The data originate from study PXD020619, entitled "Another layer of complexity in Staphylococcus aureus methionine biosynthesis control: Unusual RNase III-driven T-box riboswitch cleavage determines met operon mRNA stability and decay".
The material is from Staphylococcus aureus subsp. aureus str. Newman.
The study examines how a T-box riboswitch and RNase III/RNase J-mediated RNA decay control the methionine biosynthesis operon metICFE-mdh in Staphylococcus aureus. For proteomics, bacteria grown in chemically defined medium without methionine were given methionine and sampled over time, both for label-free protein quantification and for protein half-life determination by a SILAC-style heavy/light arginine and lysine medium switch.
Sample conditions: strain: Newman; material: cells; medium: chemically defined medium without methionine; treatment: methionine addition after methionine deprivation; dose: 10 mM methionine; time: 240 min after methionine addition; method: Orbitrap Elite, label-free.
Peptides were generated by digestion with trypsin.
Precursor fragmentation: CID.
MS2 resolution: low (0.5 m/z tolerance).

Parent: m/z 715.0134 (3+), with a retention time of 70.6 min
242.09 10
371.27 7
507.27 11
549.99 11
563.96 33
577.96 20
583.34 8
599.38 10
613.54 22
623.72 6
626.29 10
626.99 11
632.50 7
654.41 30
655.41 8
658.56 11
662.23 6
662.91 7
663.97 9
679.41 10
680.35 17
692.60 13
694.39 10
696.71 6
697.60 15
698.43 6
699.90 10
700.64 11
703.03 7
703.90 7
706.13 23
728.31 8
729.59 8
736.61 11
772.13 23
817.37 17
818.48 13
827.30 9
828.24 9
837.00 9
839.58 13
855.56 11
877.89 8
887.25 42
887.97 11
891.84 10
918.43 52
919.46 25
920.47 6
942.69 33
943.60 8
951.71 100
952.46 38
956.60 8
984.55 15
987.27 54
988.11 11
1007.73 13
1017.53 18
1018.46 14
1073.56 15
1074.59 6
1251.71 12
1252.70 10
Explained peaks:
ion	m/z
b2+	242.09
b3+	371.27
y5+	507.27
b9++	563.96
y10++	577.96
b5-H2O+	583.34
b10++	613.54
y11++	626.29
y6+	654.41
y6+ isotope	655.41
y17+++	658.56
b11++	663.97
b12-H2O++	736.61
y13++	772.13
y7+	817.37
y15-H2O++	877.89
y15++	887.25
y8+	918.43
y8+ isotope	919.46
y16-H2O++	942.69
y16++	951.71
b16++	956.60
y17++	987.27
y9+	1017.53
y9+ isotope	1018.46
y11+	1251.71
y11+ isotope	1252.70
Match: [Carbamidomethyl]-IAETEKYPHVTYFMSGGR, 80%
Measured neutral mass: 2142.018 Da